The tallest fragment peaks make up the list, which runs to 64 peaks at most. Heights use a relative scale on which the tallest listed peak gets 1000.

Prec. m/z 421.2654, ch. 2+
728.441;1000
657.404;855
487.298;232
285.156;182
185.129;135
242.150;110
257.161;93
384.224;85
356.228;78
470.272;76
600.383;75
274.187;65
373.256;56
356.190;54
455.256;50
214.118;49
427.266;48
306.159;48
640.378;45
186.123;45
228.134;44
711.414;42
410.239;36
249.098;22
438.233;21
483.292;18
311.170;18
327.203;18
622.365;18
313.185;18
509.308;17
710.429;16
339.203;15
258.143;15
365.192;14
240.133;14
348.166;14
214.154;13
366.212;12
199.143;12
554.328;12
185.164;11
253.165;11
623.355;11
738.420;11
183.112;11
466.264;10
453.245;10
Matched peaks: 728.441 is y7, 657.404 is y6, 487.298 is y4, 285.156 is GLN internal, 185.129 is b2, 242.150 is b3, 257.161 is y2-NH3, 384.224 is GLNV internal, 356.228 is y3-NH3, 470.272 is y4-NH3, 600.383 is y5, 274.187 is y2, 373.256 is y3, 356.190 is AGLN internal, 214.118 is NV internal, 640.378 is y6-NH3, 186.123 is NV-CO internal, 228.134 is LN internal, 711.414 is y7-NH3, 327.203 is LNV internal, 313.185 is NVV internal, 214.154 is a3, 199.143 is VV internal
Best hit: IAGLNVVR (99%)
Calculated mass: 840.5181 Da; Precursor mass error: -2.2 ppm; Bond coverage: 6 of 7; Protein match: Glucose-regulated protein 78 (LMXM_28_1200, E9AZT9); Residues: 196-203; Taxon: Leishmania mexicana; Measured neutral mass: 840.516 Da

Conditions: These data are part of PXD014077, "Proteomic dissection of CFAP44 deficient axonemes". organism=Leishmania mexicana MHOM/GT/2001/U1103. Conditions of this sample: strain: MHOM/GT/2001/U1103 Cas9 T7; material: flagellar skeletons (axonemes) of promastigotes; genotype: parental (Cas9 T7); extract: detergent- and salt-insoluble flagellar skeleton fraction. Proteolytic enzyme: trypsin. Data were collected with HCD fragmentation on Q Exactive.